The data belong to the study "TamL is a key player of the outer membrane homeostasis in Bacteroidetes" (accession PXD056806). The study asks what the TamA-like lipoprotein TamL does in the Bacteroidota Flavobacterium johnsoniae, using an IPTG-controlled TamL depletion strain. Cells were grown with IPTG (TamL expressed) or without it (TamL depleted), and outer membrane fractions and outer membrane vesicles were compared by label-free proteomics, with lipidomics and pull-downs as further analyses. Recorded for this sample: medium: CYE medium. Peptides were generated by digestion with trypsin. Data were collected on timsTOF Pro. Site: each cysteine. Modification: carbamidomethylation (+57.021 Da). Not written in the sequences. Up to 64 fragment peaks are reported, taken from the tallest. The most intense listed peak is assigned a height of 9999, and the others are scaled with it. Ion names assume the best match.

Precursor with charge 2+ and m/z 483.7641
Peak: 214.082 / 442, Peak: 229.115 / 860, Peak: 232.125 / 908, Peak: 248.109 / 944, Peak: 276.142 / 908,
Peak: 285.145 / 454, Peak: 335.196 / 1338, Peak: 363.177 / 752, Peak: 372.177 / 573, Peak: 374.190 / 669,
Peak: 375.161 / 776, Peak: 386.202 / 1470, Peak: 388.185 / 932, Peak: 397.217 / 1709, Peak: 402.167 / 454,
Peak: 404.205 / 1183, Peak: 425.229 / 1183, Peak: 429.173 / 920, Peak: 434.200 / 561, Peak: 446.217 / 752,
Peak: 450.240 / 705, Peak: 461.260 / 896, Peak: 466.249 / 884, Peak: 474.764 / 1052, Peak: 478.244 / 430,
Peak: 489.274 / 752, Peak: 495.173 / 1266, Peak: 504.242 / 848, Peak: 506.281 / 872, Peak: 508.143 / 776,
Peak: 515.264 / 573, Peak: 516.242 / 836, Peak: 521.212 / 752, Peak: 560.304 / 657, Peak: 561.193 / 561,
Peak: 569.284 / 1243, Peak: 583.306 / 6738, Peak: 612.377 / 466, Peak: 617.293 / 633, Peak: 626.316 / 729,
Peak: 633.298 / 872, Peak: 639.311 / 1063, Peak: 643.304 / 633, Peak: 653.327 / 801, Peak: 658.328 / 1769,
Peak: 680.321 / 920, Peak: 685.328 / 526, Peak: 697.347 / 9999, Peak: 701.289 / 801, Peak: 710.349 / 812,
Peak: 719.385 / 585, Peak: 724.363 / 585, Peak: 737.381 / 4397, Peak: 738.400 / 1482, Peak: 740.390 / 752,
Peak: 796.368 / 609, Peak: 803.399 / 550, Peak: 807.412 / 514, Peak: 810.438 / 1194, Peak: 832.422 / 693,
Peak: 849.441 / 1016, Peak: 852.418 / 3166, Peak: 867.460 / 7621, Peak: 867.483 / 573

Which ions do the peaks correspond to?
y3 at 335.20 | y5 at 583.31 | y6 at 697.35 | y7 at 810.44 | y8 at 867.46 | y6-NH3 at 680.32 | y8-H2O at 849.44 | y8-H2O++ at 425.23 | b8-NH3 at 803.40 | precursor-H2O++ at 474.76 | int GLNT at 386.20

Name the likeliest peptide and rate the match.
VGLNTFTSK (prob. 0.98)

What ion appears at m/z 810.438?
The ion at m/z 810.438 is y7, corresponding to the last 7 residues (LNTFTSK), charge 1+.